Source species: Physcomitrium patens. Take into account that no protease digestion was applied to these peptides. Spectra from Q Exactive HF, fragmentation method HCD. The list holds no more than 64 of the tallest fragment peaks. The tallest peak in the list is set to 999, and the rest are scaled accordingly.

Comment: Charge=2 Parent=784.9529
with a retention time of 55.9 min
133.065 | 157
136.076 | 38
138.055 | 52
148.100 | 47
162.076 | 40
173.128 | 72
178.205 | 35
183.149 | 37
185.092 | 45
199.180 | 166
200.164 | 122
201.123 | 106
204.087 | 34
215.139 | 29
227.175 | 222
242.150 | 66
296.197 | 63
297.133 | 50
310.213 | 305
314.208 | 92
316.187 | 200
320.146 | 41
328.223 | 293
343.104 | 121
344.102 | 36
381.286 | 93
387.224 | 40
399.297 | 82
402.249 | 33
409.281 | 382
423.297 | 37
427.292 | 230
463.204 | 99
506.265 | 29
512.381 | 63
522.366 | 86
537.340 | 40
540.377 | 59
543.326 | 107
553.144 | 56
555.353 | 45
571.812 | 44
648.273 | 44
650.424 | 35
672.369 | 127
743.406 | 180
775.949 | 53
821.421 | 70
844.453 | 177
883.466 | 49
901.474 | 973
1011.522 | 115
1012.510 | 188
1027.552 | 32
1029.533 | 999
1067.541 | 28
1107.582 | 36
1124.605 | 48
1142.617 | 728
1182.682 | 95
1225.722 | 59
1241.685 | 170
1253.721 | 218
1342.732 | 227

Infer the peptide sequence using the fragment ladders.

A precursor at m/z 784.9529 with charge 2+ means a neutral mass of 1567.891 Da.

y series | from C-terminus | start H2O + H+ (19.018):
y ion 316.187: +297.169 = a stretch of undetermined residues
y ion 387.224: +71.037 = A
y ion 543.326: +156.102 = R
y ion 672.369: +129.043 = E
y ion 743.406: +71.037 = A
y ion 844.453: +101.047 = T
y ion 901.474: +57.021 = G
y ion 1029.533: +128.059 = Q
y ion 1142.617: +113.084 = L/I
y ion 1241.685: +99.068 = V
y ion 1342.732: +101.047 = T
Last y -> MH+ (whole peptide): 226.17 = a gap consistent with L/I + L/I

From a start of one proton (1.007), the b ions read from the N-terminal end:
b2 227.175: +226.168 = a gap consistent with L/I + L/I
b3 328.223: +101.048 = T
b4 427.292: +99.069 = V
b5 540.377: +113.085 = L/I
b ion 1182.682: +642.305 = a stretch of undetermined residues
b ion 1253.721: +71.039 = A
Going from the last b ion to the whole peptide (MH+ minus water): 297.17 = a stretch of undetermined residues

So far the sequence reads [226.168]TVLQGTAERA[297.169], with masses in place of the unread parts. Mass does not tell L from I, so L stands for either.

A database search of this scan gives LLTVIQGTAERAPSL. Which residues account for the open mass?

- LL: calculated 226.168, observed 226.168
- PSL: calculated 297.169, observed 297.169
Whole peptide: calculated 1567.893 Da, measured 1567.891.

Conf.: almost certain
Assignments: {"y10": 1029.533, "y9": 901.474, "y11": 1142.617, "b4-H2O": 409.281, "b3-H2O": 310.213, "b3": 328.223, "b4": 427.292, "y13": 1342.732, "b2": 227.175, "b12": 1253.721, "y3": 316.187, "y10-NH3": 1012.510, "y7": 743.406, "y8": 844.453, "y12": 1241.685, "a2": 199.180, "y6": 672.369, "y10-H2O": 1011.522, "y5": 543.326, "y2-H2O": 201.123, "b11": 1182.682, "int LTV": 314.208, "b5-H2O": 522.366, "a4": 399.297, "int IQ": 242.150, "a5": 512.381, "int LTV-H2O": 296.197, "b5": 540.377, "a12": 1225.722, "precursor-H2O^2": 775.949, "y9-H2O": 883.466, "y11-H2O": 1124.605, "int PS": 185.092, "y11^2": 571.812, "y4": 387.224, "b6-H2O": 650.424, "y10-H2O^2": 506.265, "int LT": 215.139}